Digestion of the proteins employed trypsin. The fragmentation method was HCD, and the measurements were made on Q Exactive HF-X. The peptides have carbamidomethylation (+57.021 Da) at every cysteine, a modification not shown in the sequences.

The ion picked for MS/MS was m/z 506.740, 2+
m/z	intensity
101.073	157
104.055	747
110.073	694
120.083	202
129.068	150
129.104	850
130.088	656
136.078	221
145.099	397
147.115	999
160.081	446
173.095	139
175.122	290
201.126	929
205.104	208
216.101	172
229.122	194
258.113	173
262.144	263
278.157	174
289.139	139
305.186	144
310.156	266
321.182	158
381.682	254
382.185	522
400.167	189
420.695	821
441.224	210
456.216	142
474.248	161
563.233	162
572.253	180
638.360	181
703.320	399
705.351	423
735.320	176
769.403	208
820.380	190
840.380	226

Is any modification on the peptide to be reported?
None to report.

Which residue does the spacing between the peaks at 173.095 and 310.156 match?
The residue mass of histidine (H) is 137.059, which matches the gap of 137.061.

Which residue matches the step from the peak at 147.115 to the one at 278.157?
They sit 131.042 apart, and that matches methionine (M) (residue mass 131.040).

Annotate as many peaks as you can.
y1 (147.115) | y2 (278.157) | y3 (441.224) | y5 (703.320) | y6 (840.380) | y6(2+) (420.695) | y7(2+) (456.216) | b2 (173.095) | b3 (310.156) | b5 (572.253) | b6 (735.320) | y1-H2O (129.104) | y1-NH3 (130.088) | a2 (145.099) | int HFD (400.167) | int HFDY (563.233) | Imm-M (104.055) | Imm-H (110.073) | Imm-F (120.083) | Imm-Y (136.078)

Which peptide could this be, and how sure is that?
TAHFDYMK (confidence 0.99)

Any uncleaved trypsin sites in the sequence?
No site was missed.

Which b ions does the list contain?
b2, b3, b5 and b6.

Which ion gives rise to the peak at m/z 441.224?
The peak at m/z 441.224 is assigned to y3, which represents the last 3 residues (YMK), charge 1+.

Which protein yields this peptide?
Hydroquinone-specific extradiol dioxygenase (mhqA, A0A2X0RZK8, Brochothrix thermosphacta), residues 165 to 172; the same sequence is also encoded elsewhere (other genes: 1).